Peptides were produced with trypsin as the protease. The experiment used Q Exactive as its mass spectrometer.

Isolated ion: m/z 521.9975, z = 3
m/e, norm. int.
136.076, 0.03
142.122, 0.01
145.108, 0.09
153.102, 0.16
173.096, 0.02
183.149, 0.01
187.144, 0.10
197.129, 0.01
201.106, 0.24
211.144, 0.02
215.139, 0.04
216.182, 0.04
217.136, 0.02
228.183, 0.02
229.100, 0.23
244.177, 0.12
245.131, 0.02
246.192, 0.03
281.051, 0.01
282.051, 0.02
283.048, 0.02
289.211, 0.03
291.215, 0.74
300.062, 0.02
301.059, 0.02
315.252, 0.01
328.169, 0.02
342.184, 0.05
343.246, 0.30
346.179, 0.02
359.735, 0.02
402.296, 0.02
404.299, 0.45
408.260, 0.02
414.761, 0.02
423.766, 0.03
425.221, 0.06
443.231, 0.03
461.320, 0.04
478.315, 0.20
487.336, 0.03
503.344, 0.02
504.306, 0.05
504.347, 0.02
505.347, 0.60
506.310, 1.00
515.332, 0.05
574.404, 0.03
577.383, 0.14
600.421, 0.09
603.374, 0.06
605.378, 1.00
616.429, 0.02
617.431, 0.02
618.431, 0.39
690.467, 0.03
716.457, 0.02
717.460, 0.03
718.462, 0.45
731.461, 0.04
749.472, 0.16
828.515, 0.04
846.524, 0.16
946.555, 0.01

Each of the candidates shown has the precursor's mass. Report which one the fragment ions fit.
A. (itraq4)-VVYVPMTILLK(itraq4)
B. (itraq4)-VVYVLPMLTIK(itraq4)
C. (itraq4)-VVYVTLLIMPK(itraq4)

The answer is B. Matching b and y ions: 6 for A, 13 for B and 5 for C.

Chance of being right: 0.99
Fragment ions: 136.076 is Y immonium, 145.108 is cleaved tag, 183.149 is internal LP-CO, 187.144 is internal LT-CO, 197.129 is internal LT-H2O, 201.106 is internal PM-CO, 211.144 is internal LP, 215.139 is internal LT, 216.182 is a1, 217.136 is internal ML-CO, 229.100 is internal PM, 244.177 is b1, 245.131 is internal ML, 291.215 is y1, 315.252 is a2, 328.169 is internal MLT-H2O, 342.184 is internal LPM, 343.246 is b2, 346.179 is internal MLT, 404.299 is y2, 414.761 is y6-H2O++, 423.766 is y6++, 443.231 is internal PMLT, 478.315 is a3, 487.336 is y3-H2O, 505.347 is y3, 506.310 is b3, 577.383 is a4, 600.421 is y4-H2O, 605.378 is b4, 618.431 is y4, 690.467 is a5, 718.462 is b5, 731.461 is y5-H2O, 749.472 is y5, 828.515 is y6-H2O, 846.524 is y6, 946.555 is b7